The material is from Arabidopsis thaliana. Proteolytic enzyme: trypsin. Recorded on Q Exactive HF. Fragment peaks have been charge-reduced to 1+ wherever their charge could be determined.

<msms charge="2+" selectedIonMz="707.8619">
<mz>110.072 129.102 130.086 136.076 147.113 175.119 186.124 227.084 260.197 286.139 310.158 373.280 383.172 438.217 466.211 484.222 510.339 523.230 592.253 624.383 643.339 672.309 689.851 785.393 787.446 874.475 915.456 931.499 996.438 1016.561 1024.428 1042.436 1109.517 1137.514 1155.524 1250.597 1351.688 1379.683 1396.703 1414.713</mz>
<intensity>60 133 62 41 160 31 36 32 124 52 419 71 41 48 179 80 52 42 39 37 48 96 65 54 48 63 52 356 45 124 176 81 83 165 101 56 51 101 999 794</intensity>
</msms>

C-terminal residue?
Lysine, written K.

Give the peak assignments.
[(147.113, "y1 +K"), (260.197, "y2 +I"), (373.280, "y3 +L"), (510.339, "y4 +H"), (624.383, "y5 +N"), (787.446, "y6 +Y"), (874.475, "y7 +S"), (931.499, "y8 +G"), (643.339, "y9++ +K[Biotin]"), (484.222, "b2 +EK[Biotin]"), (1042.436, "b7"), (1155.524, "b8 +L"), (129.102, "y1-H2O"), (130.086, "y1-NH3"), (466.211, "b2-H2O"), (523.230, "b3-H2O"), (1024.428, "b7-H2O"), (1137.514, "b8-H2O"), (1250.597, "b9-H2O"), (1414.713, "precursor"), (110.072, "imm H"), (136.076, "imm Y")]

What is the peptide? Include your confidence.
EK[Biotin]GSYNHLIK (probable, 90%)

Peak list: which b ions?
b2, b7 and b8.

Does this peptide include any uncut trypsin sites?
There are none.

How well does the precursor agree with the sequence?
The calculated m/z is 707.8610, so the error is +1.3 ppm.

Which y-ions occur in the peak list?
y1, y2, y3, y4, y5, y6, y7, y8 and y9.